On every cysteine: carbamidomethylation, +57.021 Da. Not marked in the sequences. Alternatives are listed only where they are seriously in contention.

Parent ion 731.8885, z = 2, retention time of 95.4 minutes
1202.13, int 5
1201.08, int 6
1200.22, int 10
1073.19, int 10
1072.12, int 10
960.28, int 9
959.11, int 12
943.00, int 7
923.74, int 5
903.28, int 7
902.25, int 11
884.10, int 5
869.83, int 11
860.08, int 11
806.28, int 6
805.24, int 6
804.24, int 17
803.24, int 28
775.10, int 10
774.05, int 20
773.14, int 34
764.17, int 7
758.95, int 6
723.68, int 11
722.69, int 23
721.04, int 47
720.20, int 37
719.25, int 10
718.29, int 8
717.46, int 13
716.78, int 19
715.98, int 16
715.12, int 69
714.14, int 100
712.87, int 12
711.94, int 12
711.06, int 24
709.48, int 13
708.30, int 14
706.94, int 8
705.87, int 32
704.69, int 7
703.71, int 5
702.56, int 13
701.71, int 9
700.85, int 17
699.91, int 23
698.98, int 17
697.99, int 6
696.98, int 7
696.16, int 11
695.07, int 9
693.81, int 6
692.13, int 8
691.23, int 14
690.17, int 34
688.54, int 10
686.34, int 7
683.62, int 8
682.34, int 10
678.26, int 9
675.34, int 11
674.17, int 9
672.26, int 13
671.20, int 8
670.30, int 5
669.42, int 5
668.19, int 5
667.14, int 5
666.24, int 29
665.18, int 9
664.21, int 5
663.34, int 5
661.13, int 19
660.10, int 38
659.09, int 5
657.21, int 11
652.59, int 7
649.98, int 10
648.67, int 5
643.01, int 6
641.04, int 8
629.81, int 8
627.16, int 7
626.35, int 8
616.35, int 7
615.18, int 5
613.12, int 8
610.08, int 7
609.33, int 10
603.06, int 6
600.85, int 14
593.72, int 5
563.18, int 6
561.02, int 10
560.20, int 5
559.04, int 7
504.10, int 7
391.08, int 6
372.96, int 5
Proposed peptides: {"DKDAMVLSVLQML": "99%"}
PTMs: none | Theoretical neutral mass: 1461.7571 Da | Precursor error: +3.6 ppm | Explained intensity: 25% | Precursor neutral mass: 1461.762 Da
Peak labels: b6 = 660.10; b7 = 773.14; y6 = 690.17; y7 = 803.24; p-H2O++ = 722.69; b7 iso1 = 774.05; b6 iso1 = 661.13; y7 iso1 = 804.24; y6 iso1 = 691.23; b9 = 959.11; b8 = 860.08; y8 = 902.25; b5 = 561.02; y12++ = 674.17; b9 iso1 = 960.28; y4 = 504.10; y8 iso1 = 903.28; y5 = 603.06; y3 = 391.08; b6-NH3 = 643.01; y3-H2O = 372.96

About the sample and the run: Proteins were subjected to digestion with trypsin. Note that fragmentation was by CID. MS2 resolution: low (0.5 m/z tolerance).